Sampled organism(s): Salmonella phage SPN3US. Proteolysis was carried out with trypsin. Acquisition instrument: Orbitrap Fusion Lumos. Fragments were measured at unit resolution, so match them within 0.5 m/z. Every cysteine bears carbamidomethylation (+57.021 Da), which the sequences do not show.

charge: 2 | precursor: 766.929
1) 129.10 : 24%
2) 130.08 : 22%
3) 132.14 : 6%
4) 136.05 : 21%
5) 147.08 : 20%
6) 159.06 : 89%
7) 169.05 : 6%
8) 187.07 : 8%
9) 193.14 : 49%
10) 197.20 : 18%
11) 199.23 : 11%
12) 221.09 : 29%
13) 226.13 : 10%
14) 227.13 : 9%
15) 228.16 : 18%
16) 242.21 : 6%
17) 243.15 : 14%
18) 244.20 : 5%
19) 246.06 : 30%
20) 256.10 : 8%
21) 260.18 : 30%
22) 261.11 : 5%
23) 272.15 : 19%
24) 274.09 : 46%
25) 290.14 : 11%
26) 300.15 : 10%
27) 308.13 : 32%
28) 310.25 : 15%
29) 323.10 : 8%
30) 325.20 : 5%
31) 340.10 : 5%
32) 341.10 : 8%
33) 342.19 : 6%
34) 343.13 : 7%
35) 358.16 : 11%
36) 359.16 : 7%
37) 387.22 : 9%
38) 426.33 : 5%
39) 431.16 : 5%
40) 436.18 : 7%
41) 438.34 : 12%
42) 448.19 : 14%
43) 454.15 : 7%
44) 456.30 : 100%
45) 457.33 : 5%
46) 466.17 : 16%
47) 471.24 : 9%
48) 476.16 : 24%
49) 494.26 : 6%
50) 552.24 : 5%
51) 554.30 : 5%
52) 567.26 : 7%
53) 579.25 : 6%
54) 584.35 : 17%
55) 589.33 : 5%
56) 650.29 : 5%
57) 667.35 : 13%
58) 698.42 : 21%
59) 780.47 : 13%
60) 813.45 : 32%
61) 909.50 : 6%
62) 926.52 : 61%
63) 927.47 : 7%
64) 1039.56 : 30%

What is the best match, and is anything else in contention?
GYSWILDNKPVLK
Posterior probability: 99%

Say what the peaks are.
  129.10 y1-H2O
  136.05 immonium Y
  147.08 y1
  159.06 immonium W
  193.14 a2
  221.09 b2
  242.21 y2-H2O
  243.15 y2-NH3
  260.18 y2
  290.14 b3-H2O
  308.13 b3
  438.34 y4-H2O
  456.30 y4
  457.33 y4 M+1
  466.17 a4
  476.16 b4-H2O
  494.26 b4
  567.26 y5-NH3
  579.25 a5
  584.35 y5
  589.33 b5-H2O
  698.42 y6
  813.45 y7
  909.50 y8-NH3
  926.52 y8
  927.47 y8 M+1
  1039.56 y9